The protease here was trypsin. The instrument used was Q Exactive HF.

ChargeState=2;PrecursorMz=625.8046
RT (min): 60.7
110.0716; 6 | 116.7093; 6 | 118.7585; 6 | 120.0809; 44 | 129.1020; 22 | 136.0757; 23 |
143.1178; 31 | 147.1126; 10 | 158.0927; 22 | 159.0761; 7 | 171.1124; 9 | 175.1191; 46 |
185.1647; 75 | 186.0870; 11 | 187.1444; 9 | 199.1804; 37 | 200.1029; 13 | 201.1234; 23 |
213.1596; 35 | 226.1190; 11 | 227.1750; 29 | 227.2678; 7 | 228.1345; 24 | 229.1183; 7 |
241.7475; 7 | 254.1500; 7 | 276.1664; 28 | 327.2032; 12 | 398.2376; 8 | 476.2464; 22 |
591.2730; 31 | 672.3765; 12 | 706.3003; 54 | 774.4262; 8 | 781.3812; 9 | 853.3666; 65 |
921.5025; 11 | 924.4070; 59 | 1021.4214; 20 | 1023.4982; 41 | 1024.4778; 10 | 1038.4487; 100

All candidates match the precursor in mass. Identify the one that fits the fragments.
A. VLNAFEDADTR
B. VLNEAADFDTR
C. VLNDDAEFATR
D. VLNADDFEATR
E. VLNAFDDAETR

Best fit: E
Matched b and y ions by option: 9 for A, 6 for B, 6 for C, 9 for D and 11 for E.

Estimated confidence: high
Fragment matches:
  175.1191 y1
  276.1664 y2
  476.2464 y4
  591.2730 y5
  706.3003 y6
  853.3666 y7
  924.4070 y8
  1038.4487 y9
  213.1596 b2
  327.2032 b3
  398.2376 b4
  158.0927 y1-NH3
  1021.4214 y9-NH3
  185.1647 a2
  186.0870 int. NA
  228.1345 int. LN
  120.0809 imm(F)